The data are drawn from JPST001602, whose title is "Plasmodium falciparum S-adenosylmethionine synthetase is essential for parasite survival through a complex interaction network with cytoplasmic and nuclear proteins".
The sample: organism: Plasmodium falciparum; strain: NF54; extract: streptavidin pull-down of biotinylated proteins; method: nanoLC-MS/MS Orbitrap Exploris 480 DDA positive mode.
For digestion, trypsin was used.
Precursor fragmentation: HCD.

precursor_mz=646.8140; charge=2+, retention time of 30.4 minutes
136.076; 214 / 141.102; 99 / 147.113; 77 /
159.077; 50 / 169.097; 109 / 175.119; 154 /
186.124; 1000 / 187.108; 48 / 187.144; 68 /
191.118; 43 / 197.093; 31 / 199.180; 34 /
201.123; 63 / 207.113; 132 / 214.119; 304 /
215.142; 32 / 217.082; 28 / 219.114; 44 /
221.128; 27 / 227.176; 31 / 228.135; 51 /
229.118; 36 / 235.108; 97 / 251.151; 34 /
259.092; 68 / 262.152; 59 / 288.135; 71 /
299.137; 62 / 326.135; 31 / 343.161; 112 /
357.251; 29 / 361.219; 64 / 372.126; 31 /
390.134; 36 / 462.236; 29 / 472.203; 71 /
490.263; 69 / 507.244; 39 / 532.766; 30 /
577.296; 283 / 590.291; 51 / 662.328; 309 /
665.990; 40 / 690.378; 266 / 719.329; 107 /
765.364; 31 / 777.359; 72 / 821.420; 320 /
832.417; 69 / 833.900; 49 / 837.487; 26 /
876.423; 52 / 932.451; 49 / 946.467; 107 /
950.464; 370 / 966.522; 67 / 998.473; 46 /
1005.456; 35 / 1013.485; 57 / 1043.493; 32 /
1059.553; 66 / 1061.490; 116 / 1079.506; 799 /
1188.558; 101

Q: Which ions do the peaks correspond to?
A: 169.097 [internal VS-H2O]; 175.119 [y1]; 186.124 [a2]; 187.108 [internal VS]; 197.093 [b2-NH3]; 201.123 [internal LS]; 214.119 [b2]; 217.082 [internal SE]; 229.118 [internal VE]; 259.092 [internal EE]; 262.152 [y2]; 326.135 [b3-NH3]; 343.161 [b3]; 361.219 [y3]; 372.126 [internal EEM-H2O]; 390.134 [internal EEM]; 472.203 [b4]; 490.263 [y4]; 577.296 [y5]; 690.378 [y6]; 821.420 [y7]; 932.451 [y8-H2O]; 950.464 [y8]; 1061.490 [y9-H2O]; 1079.506 [y9]

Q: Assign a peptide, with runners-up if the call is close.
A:
1. NVEEMLSEVSR, probability 99%

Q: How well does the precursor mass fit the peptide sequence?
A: The m/z calculates to 646.8112, so the error is +4.4 ppm.

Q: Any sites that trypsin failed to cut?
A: None present.